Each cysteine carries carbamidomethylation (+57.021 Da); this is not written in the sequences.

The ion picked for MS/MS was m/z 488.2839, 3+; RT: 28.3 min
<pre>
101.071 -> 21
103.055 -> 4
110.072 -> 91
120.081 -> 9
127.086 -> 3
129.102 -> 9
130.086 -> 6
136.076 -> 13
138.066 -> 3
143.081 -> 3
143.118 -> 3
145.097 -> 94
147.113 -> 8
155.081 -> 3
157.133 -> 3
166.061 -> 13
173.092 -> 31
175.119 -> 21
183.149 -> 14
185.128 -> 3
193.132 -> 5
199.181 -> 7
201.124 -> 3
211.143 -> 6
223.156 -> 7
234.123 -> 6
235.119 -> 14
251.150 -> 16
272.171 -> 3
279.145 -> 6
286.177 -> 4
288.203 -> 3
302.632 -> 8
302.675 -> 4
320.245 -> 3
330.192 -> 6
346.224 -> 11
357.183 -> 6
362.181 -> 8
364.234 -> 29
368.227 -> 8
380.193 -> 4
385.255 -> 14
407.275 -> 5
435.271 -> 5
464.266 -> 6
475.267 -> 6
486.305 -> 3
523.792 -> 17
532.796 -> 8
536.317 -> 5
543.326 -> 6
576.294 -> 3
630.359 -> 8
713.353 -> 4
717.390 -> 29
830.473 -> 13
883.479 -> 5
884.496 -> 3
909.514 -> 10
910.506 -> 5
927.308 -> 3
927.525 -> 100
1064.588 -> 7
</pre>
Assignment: TALIHPLSSGTPLR
Estimated probability: 0.99
Mods: none
Calculated monoisotopic mass: 1461.8304 Da
Backbone bonds with an ion: 12 of 13
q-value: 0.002
Protein match: Microtubule associated protein 1S (EmuJ_000346700, A0A068XZZ3)
Residues: 62-75
Species: Echinococcus multilocularis
Measured neutral mass: 1461.830 Da
Order taken from the database: T1-A2
Fragment matches: 175.119 y1+ +R; 288.203 y2+ +L; 385.255 y3+ +P; 193.132 y3++; 486.305 y4+ +T; 543.326 y5+ +G; 630.359 y6+ +S; 717.390 y7+ +S; 830.473 y8+ +L; 927.525 y9+ +P; 464.266 y9++; 1064.588 y10+ +H; 532.796 y10++; 173.092 b2+ +TA; 286.177 b3+ +L; 536.317 b5+ +IH; 368.227 y3-NH3+; 909.514 y9-H2O+; 910.506 y9-NH3+; 523.792 y10-H2O++; 155.081 b2-H2O+; 145.097 a2+; 157.133 internal AL-CO; 183.149 internal PL-CO; 185.128 internal AL; 201.124 internal LS; 211.143 internal PL; 223.156 internal IH-CO; 235.119 internal HP; 251.150 internal IH; 364.234 internal LIH; 435.271 internal ALIH; 110.072 Imm-H

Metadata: Sample from Echinococcus multilocularis. Sample conditions: material: metacestode vesicle tissue; method: nanoLC C18, Q Exactive, data-dependent label-free. Protease: trypsin. Peptides were fragmented with HCD.